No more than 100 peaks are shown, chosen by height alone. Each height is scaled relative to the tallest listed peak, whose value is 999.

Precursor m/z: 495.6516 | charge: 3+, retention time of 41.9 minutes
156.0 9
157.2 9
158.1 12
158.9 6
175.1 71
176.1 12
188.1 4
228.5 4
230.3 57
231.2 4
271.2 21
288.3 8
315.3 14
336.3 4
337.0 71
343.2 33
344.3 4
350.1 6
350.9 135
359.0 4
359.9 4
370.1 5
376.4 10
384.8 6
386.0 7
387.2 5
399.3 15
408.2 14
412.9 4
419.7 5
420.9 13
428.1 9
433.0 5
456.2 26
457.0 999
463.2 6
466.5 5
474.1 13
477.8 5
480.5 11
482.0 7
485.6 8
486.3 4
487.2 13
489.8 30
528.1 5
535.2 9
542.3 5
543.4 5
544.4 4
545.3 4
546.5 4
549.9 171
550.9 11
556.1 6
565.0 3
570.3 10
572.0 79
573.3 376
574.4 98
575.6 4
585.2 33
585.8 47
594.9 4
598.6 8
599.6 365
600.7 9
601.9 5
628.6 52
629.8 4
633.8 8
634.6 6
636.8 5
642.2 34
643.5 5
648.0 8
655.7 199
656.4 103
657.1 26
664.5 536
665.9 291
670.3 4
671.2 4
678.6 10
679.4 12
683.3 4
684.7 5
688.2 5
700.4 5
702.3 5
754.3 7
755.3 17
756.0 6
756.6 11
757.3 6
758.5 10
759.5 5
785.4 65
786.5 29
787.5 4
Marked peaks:
mz,ion
175.1,y1 +R
573.3,y4 +WVL
785.4,y6 +PD
572.0,y7^2+ +K(tmt)
343.2,b1 +(tmt)-L
350.9,b2^2+ +K(tmt)
457.0,b4^2+ +PD
549.9,b5^2+ +W
599.6,b6^2+ +V
655.7,b7^2+ +L
271.2,y2-17
489.8,precursor-18^3+
574.4,y4 M+1
786.5,y6 M+1
Candidate: (tmt)-LK(tmt)PDWVLR, probability 99%
PTMs: a TMT 6/10/11-plex tag on the N-terminus and a TMT 6/10/11-plex tag on K2; Chemical formula: C65[13C]8H119N15[15N]2O15; Calculated monoisotopic mass: 1483.9281 Da; Precursor mass error: +3.3 ppm; Explained intensity: 60%; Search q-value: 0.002; Taxon: Homo sapiens; Stretches of unproven order: P3-D4

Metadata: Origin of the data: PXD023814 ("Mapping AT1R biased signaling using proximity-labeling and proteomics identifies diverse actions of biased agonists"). The sample is from Homo sapiens. Doxycycline-induced AT1R-APEX cells, biotin-phenol/H2O2 labeling, TCA precipitation, streptavidin enrichment, LysC/trypsin on-bead digestion, SL-TMT labeling and pooling, Sep-Pak C18; Orbitrap Fusion / Fusion Lumos LC-MS/MS. Conditions of this sample: material: cells (streptavidin-enriched proximity-labeled proteins); genotype: doxycycline-inducible AT1R-APEX overexpression; extract: biotin-streptavidin enrichment; method: TMT multiplexed labeling, Orbitrap. The peptides result from digestion with trypsin. The fragments were produced by CID. MS2 resolution: low (0.5 m/z tolerance).